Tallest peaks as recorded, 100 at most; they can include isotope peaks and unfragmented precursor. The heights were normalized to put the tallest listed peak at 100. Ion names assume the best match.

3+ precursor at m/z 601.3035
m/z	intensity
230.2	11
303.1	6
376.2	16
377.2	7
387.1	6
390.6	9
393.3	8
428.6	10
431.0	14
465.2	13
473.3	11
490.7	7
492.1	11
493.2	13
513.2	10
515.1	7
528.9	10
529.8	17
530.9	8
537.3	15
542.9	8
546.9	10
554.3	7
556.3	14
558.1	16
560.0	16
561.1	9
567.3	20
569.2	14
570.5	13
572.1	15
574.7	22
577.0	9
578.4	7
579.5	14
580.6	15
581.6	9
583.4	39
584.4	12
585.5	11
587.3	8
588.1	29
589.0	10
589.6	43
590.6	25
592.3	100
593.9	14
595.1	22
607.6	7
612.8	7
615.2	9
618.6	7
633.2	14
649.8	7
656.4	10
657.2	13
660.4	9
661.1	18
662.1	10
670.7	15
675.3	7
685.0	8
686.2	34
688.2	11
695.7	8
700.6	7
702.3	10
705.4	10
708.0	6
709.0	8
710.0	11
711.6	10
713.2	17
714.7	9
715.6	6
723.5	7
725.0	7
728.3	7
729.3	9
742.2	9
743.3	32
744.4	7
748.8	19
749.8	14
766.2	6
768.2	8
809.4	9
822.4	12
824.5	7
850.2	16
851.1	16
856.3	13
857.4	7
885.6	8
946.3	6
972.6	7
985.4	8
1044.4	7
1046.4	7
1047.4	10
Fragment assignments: [(303.1, "y2"), (493.2, "b7 2+"), (556.3, "b3-NH3"), (558.1, "b8 2+"), (612.8, "b9-H2O 2+"), (686.2, "b10 2+"), (688.2, "y5"), (743.3, "b5"), (744.4, "b5 M+1"), (946.3, "y7")]
Ranking:
* [TMT6plex]-MPN[Deamidated]GILEEQEQQR 55%
Neutral mass: 1800.889 Da

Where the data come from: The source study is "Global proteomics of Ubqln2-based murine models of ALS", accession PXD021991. Species in the dataset: Homo sapiens and Mus musculus. The sample: material: hippocampus; tmt channels: Ubqln2 knockout and wild type littermates mixed; method: TMT10-plex SPS-MS3, Orbitrap Fusion; fraction: 9. The enzyme used for digestion was trypsin. Fragmented by CID. Fragment tolerance: 0.5 m/z.